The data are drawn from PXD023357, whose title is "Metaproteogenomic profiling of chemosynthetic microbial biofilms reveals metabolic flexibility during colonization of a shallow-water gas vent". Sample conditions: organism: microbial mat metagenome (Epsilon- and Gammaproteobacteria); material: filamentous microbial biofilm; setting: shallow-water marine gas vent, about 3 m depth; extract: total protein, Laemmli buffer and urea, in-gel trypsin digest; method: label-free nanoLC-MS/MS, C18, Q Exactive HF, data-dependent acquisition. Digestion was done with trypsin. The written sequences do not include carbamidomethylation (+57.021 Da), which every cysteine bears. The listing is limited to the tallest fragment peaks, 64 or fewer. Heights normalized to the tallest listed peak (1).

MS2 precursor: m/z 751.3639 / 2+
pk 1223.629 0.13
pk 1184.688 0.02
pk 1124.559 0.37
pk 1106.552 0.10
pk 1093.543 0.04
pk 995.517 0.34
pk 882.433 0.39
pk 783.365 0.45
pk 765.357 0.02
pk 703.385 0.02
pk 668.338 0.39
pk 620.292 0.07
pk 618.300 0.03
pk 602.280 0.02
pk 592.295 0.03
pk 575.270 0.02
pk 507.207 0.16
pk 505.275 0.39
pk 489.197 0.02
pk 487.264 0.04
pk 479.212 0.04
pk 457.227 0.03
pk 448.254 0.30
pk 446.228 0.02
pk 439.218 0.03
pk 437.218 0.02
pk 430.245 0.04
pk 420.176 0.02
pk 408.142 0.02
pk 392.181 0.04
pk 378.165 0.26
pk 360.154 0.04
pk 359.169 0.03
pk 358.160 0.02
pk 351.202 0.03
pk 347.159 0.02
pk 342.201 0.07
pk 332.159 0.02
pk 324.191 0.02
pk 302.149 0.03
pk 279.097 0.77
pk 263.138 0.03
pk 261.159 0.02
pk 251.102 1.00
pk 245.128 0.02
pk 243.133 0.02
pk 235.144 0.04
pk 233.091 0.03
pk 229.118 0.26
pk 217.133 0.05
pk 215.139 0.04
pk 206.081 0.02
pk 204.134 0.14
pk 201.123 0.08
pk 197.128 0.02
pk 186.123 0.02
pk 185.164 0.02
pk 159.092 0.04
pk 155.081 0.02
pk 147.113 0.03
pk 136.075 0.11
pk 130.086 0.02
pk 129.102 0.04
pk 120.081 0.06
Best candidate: DYVELVDYGPFGK [secure]
Mods: none | Precursor mass error: -0.3 ppm | Matched intensity: 93% | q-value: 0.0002 | Neutral mass: 1500.713 Da | Order not shown by the fragments: D1-Y2
Labelled peaks: 147.11 = y1, 204.13 = y2, 351.20 = y3, 448.25 = y4, 505.28 = y5, 668.34 = y6, 783.37 = y7, 882.43 = y8, 995.52 = y9, 1124.56 = y10, 1223.63 = y11, 279.10 = b2, 378.17 = b3, 507.21 = b4, 620.29 = b5, 129.10 = y1-H2O, 130.09 = y1-NH3, 186.12 = y2-H2O, 430.25 = y4-H2O, 765.36 = y7-H2O, 1106.55 = y10-H2O, 360.15 = b3-H2O, 489.20 = b4-H2O, 602.28 = b5-H2O, 251.10 = a2, 479.21 = a4, 592.30 = a5, 155.08 = int(GP), 201.12 = int(VE-CO), 215.14 = int(EL-CO), 217.13 = int(PF-CO), 229.12 = int(VE), 235.14 = int(YV-CO), 243.13 = int(EL), 245.13 = int(PF), 263.14 = int(YV), 302.15 = int(GPF), 324.19 = int(VEL-H2O), 342.20 = int(VEL), 359.17 = int(GPFG), 392.18 = int(YVE), 457.23 = int(ELVD), 120.08 = immonium F, 136.08 = immonium Y